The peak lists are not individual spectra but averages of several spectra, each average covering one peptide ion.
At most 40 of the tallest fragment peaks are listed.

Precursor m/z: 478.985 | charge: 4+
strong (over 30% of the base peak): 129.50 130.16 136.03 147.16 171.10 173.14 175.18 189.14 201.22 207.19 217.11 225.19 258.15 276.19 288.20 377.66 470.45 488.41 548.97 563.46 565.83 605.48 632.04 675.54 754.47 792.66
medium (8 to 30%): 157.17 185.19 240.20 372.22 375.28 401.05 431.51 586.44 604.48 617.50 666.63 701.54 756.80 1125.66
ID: LSEAYSHSFHHELVEK (confident)
Chemical formula: C86H125N23O27
Calculated monoisotopic mass: 1911.9115 Da
Intensity explained: 41%
Annotation:
immonium Y: 136.03
y11 2+: 675.54
y13 2+: 792.66
a2: 173.14
y1: 147.16
y6: 754.47
y2: 276.19
y10 2+: 632.04
y4: 488.41
b2: 201.22
y9 2+: 563.46
y5: 617.50
y12 2+: 756.80
y3: 375.28
y9: 1125.66
y11-H2O 2+: 666.63

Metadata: Source species: Zea mays. The technique used to fragment the peptides was HCD. Expect fragment mass errors of up to 0.5 m/z.